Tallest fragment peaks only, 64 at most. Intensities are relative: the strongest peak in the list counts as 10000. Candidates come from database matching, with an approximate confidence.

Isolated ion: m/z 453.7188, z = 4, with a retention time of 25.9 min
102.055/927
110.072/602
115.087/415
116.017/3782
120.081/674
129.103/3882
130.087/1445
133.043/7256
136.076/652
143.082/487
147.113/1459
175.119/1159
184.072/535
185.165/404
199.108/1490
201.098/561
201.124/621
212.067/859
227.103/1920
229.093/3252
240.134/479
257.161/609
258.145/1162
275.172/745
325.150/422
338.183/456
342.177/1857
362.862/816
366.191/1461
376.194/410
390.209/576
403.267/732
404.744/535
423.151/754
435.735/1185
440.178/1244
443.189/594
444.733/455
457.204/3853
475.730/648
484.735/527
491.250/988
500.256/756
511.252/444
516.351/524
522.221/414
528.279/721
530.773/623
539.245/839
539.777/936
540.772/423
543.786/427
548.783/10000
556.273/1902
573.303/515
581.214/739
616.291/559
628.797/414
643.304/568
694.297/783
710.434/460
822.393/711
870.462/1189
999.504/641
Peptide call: NNIDVC(cam)PEC(cam)GHLKQK (near certain)
Formula: C74H122N24O25S2
Theoretical neutral mass: 1810.8454 Da
Precursor mass error: +0.4 ppm
Bond coverage: 12 of 14
From protein: Large ribosomal subunit protein bL32m (MRPL32, Q9BYC8)
Residues: 105-119
Measured neutral mass: 1810.846 Da
Order not shown by the fragments: G10-H11
Ions assigned:
147.11	y1
275.17	y2
403.27	y3
516.35	y4
710.43	y6
870.46	y7
435.74	y7^2
999.50	y8
500.26	y8^2
548.78	y9^2
366.19	y9^3
628.80	y10^2
229.09	b2
342.18	b3
457.20	b4
556.27	b5
129.10	y1-H2O
130.09	y1-NH3
257.16	y2-H2O
258.15	y2-NH3
491.25	y8-H2O^2
539.78	y9-H2O^2
212.07	b2-NH3
325.15	b3-NH3
440.18	b4-NH3
539.25	b5-NH3
201.10	a2
528.28	a5
199.11	PE-CO internal
227.10	PE internal
581.21	PEC(cam)GH internal
694.30	PEC(cam)GHL internal
102.06	immonium E
110.07	immonium H
133.04	immonium C(cam)

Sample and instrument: The biological material was derived from Homo sapiens. Protein cleavage by trypsin. These are HCD spectra.